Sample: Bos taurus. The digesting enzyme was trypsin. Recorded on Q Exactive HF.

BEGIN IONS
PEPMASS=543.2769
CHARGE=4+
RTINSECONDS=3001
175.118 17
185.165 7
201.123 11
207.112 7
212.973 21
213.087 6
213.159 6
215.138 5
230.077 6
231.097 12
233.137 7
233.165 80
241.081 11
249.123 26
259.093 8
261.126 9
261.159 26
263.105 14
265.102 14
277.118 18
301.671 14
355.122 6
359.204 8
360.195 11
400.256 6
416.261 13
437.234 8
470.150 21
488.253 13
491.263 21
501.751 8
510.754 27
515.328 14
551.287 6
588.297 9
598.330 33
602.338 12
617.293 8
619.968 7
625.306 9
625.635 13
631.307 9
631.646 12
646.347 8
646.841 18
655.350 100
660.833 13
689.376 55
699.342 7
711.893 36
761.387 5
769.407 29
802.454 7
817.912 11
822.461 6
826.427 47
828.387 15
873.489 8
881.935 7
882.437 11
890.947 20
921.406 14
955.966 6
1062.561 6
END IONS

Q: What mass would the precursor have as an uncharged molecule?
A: (m/z − 1.00728) × 4 = 2169.078 Da.

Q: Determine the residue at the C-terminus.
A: Arginine [R].

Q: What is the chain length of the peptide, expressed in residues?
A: It has 18 residues.

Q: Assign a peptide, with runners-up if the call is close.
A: LFEENDINLTHIESRPSR
Estimated confidence: very strong

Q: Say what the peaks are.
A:
ion	m/z
y1	175.118
internal LT	215.138
internal ND	230.077
internal EE-28	231.097
a2	233.165
internal EE-18	241.081
internal FE-28	249.123
internal EE	259.093
b2	261.159
internal FE	277.118
y5^2	301.671
y3	359.204
y11^3	437.234
y8^2	491.263
y14^3	551.287
y10^2	598.330
y5	602.338
y11-18^2	646.347
y11-17^2	646.841
y11^2	655.350
y12^2	711.893
y13^2	769.407
y14-17^2	817.912
y14^2	826.427
y15-18^2	881.935
y15-17^2	882.437
y15^2	890.947

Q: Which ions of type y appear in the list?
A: y1, y3, y5, y8, y10, y11, y12, y13, y14 and y15.

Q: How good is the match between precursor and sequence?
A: Against the calculated m/z of 543.2776, the error is -1.4 ppm.